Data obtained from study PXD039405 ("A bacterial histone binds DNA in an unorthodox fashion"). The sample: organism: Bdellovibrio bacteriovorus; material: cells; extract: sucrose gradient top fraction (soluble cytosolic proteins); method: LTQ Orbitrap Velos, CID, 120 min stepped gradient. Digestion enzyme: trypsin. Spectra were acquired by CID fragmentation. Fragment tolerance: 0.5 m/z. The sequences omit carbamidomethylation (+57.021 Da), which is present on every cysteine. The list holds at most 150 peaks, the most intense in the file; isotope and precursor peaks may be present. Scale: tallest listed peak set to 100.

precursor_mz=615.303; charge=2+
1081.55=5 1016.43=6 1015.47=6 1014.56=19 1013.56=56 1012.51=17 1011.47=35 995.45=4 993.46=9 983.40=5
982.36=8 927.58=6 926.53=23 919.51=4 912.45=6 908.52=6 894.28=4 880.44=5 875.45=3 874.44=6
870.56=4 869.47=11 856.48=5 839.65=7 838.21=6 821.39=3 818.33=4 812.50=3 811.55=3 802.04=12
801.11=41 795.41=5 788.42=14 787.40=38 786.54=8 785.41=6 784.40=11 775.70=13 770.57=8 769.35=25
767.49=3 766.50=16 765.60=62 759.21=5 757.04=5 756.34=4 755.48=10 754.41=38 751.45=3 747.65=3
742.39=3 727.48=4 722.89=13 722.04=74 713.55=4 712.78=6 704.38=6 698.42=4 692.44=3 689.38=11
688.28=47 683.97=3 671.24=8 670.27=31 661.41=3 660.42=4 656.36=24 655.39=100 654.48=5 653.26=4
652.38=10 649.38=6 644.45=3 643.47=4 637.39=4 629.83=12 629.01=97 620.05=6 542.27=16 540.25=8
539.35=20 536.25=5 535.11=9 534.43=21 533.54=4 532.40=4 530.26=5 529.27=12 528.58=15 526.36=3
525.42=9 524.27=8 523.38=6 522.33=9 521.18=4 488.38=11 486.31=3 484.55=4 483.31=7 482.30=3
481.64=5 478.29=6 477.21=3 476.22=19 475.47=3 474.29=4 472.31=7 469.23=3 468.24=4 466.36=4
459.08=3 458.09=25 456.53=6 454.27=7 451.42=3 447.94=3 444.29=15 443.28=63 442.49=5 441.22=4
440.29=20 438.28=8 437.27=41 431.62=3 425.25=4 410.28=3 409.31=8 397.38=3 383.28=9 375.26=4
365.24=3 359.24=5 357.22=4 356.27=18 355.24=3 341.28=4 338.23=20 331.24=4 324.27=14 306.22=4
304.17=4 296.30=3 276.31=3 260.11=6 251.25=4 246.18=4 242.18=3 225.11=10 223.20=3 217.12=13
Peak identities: y3+ 356.27, y4+ 443.28, y5+ 542.27, y6+ 655.39, y7+ 754.41, y8+ 869.47, y9+ 926.53, y10+ 1013.56, b2+ 217.12, b3+ 304.17, b5+ 476.22, b7+ 688.28, b8+ 787.40, b9+ 874.44, b10+ 1011.47, y3-H2O+ 338.23, y4-H2O+ 425.25, y5-H2O+ 524.27, y6-H2O+ 637.39, y9-H2O+ 908.52, b5-H2O+ 458.09, b7-H2O+ 670.27, b8-H2O+ 769.35, b10-H2O+ 993.46, y3+ iso1 357.22, y4+ iso1 444.29, b5-H2O+ iso1 459.08, b5+ iso1 477.21, y6+ iso1 656.36, b7-H2O+ iso1 671.24, b7+ iso1 689.38, y7+ iso1 755.48, b8+ iso1 788.42, y8+ iso1 870.56, b9+ iso1 875.45, y9+ iso1 927.58, b10+ iso1 1012.51, y10+ iso1 1014.56
ID: TDSGDVLVSHIS (prob. 0.99)
Modifications: none | Molecular formula: C51H84N14O21 | Calculated monoisotopic mass: 1228.5935 Da | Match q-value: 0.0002 | Measured neutral mass: 1228.591 Da